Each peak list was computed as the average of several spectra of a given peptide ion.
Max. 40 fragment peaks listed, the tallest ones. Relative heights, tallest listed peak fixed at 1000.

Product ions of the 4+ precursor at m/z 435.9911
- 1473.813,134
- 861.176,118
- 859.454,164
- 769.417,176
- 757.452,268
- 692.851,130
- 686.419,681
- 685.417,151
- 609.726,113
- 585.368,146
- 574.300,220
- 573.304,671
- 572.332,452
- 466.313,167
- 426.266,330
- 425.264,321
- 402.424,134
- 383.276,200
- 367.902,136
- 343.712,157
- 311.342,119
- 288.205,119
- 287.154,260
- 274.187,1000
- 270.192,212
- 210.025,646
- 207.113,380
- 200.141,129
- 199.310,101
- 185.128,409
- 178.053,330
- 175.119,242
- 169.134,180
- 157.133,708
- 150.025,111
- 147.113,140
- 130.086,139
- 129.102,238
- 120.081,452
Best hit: RLLTTC[Carbamidomethyl]NIPVPSDVR
Conf.: secure
PTMs: carbamidomethylation on C6
Molecular formula: C74H129N23O23S
Calculated mass: 1739.9352 Da
Explained intensity: 32%
Backbone bonds with an ion: 8 of 14
Source protein: Phosphoglycerate kinase (pgk, P0A799)
Protein positions: 244-258
Species: Escherichia coli
Peak annotations:
y1 175.119
b2 270.192
y2 274.187
y5^2+ 287.154
b3 383.276
b4-H2O 466.313
y5 573.304
y5 iso1 574.300
b5 585.368
y7 769.417
b7 859.454

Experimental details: This sample is of Escherichia coli origin. The fragments were produced by HCD.